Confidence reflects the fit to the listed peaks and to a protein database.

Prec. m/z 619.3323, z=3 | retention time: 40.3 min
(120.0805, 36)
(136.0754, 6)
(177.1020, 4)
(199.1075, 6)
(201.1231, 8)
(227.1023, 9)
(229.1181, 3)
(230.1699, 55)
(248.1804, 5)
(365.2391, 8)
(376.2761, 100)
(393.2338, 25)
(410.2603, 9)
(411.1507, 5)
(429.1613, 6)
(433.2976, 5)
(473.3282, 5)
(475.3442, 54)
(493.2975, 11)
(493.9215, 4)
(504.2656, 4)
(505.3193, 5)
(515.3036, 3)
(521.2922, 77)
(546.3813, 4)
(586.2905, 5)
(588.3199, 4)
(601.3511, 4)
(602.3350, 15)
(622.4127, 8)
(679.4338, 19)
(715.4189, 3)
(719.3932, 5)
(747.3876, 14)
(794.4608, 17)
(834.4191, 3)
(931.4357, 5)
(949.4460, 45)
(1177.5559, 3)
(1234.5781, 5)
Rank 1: [+229.1629]-YQPESDIDGFVK[+229.1629] (0.99)
PTMs: a TMT 6/10/11-plex tag on the N-terminus and a TMT 6/10/11-plex tag on K12
Calculated monoisotopic mass: 1854.9769 Da
Share of listed intensity explained: 87%
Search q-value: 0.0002
From protein: Solute carrier family 7, member 14 (Slc7a14, D3ZSU3)
Position in protein: 431-442
Taxon: Rattus norvegicus
Neutral mass: 1854.975 Da
Residues the ladder does not order: P3-E4
Fragment ions: 376.28 -> y1 +K[+229.1629], 475.34 -> y2 +V, 622.41 -> y3 +F, 679.43 -> y4 +G, 794.46 -> y5 +D, 393.23 -> b1 +[+229.1629]-Y, 521.29 -> b2 +Q, 747.39 -> b4 +PE, 834.42 -> b5 +S, 949.45 -> b6 +D, 1177.56 -> b8 +ID, 1234.58 -> b9 +G, 504.27 -> b2-NH3, 931.44 -> b6-H2O, 365.24 -> a1, 493.30 -> a2, 719.39 -> a4, 199.11 -> int(PE-CO), 201.12 -> int(DI-CO), 227.10 -> int(PE), 229.12 -> int(DI), 429.16 -> int(PESD), 120.08 -> imm F, 136.08 -> imm Y, 230.17 -> whole tag

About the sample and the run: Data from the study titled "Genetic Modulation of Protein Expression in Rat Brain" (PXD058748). The sample is from Rattus norvegicus. Sample details: material: whole brain. The protease used was trypsin. Precursors were fragmented using HCD; instrument: Orbitrap Fusion.